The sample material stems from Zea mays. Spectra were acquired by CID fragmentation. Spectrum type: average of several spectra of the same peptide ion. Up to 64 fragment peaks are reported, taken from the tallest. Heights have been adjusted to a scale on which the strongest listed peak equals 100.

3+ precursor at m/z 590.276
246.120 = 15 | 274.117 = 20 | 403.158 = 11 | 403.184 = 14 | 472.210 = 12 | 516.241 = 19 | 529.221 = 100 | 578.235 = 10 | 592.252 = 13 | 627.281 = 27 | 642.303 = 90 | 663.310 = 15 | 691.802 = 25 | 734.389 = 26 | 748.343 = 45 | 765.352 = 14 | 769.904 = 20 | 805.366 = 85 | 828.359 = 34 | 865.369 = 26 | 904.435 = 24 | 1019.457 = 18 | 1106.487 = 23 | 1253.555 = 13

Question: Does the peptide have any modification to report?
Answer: Yes, specifically carbamidomethylation on C2 and carbamidomethylation on C12.

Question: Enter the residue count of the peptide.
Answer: It contains 14 residues.

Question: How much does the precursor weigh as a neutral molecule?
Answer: 1767.806 Da, which is the difference m/z − 1.00728 multiplied by 3.

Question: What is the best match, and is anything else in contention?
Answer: LC[Carbamidomethyl]LEFSDVYIGC[Carbamidomethyl]HR, 99%

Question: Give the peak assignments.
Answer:
246.120 a2
274.117 b2
403.158 internal C[Carbamidomethyl]LE
403.184 y6++
516.241 b4
529.221 y4
627.281 y10++
642.303 y5
663.310 b5
691.802 y11++
748.343 y12++
805.366 y6
828.359 y13++
865.369 b7
904.435 y7
1019.457 y8
1106.487 y9
1253.555 y10

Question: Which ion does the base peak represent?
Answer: Peak m/z 529.221 -> y4: the last 4 residues (GCHR), charge 1+.

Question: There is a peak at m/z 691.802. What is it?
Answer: The identity of the m/z 691.802 peak is y11++: the last 11 residues (EFSDVYIGCHR), charge 2+.